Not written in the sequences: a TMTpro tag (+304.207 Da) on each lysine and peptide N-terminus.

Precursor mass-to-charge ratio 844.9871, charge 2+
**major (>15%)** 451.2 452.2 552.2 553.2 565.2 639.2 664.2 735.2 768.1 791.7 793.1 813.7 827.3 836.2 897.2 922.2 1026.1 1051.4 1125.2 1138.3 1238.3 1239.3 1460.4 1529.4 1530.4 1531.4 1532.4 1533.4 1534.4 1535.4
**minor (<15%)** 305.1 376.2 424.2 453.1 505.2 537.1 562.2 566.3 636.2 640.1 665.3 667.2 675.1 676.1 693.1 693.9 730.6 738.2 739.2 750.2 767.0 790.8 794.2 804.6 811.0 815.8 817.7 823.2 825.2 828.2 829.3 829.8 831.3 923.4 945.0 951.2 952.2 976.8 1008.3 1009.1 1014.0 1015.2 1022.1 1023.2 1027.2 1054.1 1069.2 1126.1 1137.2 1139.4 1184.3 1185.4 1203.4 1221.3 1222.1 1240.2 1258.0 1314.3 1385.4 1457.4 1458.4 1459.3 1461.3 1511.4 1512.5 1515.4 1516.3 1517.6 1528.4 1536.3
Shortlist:
#1 AEGLYIADTK: high
Molecular formula: C64[13C]14H127N13[15N]4O23; Theoretical neutral mass: 1687.9642 Da; Error: -2.7 ppm; Backbone bonds with an ion: 8 of 9; Order not shown by the fragments: Y5-I6
Ion assignments:
552.2  y2
451.2  y1
1238.3  b9
553.2  y2 M+1
1239.3  b9 M+1
1137.2  b8
738.2  y4
675.1  b4
667.2  y3
505.2  b2
739.2  y4 M+1
376.2  b1
562.2  b3

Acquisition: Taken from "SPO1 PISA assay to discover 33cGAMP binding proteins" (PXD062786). Species: Bacillus phage SPO1. Infected lysate plus ligand (200 µM) heated 48–58 °C; soluble fraction reduced, alkylated, precipitated, trypsin/LysC digested, TMTpro 16-plex labelled, pooled, high-pH fractionated (6); Orbitrap Eclipse with FAIMS, 180-min nanoLC, SPS-MS3 quantification. The sample: material: phage-infected cell lysate; extract: soluble protein after heat treatment (PISA); multiplexed conditions: buffer control, 3′3′-cGAMP 200 µM, 3′3′-cGG 200 µM; heat gradient 48–58 °C. Proteins were cut into peptides with trypsin. The instrument in this experiment was Orbitrap Eclipse; ions were fragmented by CID. The fragment scans are low resolution (about ±0.5 m/z).